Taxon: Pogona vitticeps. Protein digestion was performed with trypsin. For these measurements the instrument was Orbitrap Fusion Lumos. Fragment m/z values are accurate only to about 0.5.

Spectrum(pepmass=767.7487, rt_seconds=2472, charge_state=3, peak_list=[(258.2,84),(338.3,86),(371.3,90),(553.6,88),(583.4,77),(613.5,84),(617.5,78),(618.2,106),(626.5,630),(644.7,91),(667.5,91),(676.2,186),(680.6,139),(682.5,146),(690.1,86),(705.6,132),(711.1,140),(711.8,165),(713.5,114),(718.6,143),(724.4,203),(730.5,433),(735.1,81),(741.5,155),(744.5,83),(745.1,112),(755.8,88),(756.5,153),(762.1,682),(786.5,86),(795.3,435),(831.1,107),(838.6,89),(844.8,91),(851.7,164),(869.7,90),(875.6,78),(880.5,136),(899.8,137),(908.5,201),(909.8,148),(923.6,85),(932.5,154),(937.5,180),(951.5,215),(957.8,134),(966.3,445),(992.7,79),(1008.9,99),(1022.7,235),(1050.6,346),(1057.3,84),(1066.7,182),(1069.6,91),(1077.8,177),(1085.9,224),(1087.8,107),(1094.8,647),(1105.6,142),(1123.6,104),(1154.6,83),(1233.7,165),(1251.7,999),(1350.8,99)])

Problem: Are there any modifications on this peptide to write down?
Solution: No, none.

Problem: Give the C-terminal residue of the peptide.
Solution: That is lysine (K).

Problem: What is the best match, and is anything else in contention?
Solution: IGSLDNITHVPGGGNKKIESHK
Reliability: 0.99

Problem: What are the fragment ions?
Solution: {"b3": 258.2, "y3 or b4": 371.3, "b6-NH3": 583.4, "y5": 613.5, "y12-H2O++": 617.5, "y12++": 626.5, "y18+++ or b19+++": 644.7, "y13++ or y19-H2O+++": 676.2, "b7": 713.5, "y21+++": 730.5, "y6": 741.5, "y14++": 744.5, "prec-H2O+++": 762.1, "y15++": 795.3, "y16++": 851.7, "y7": 869.7, "y17++": 908.5, "b9": 951.5, "b19++ or y18++": 966.3, "b10": 1050.6, "y21++": 1094.8, "y11": 1154.6, "y12": 1251.7, "y13": 1350.8}

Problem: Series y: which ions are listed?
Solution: y5, y6, y7, y11, y12, y13, y14, y15, y16, y17 and y21.

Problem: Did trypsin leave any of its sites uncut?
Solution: The peptide has 2, after K16 and K17.

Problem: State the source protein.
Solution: Microtubule-associated protein (LOC110082048, A0ABM5GRP7), residues 546 to 567.

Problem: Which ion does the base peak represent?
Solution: m/z 1251.7 is y12: the last 12 residues (PGGGNKKIESHK), charge 1+.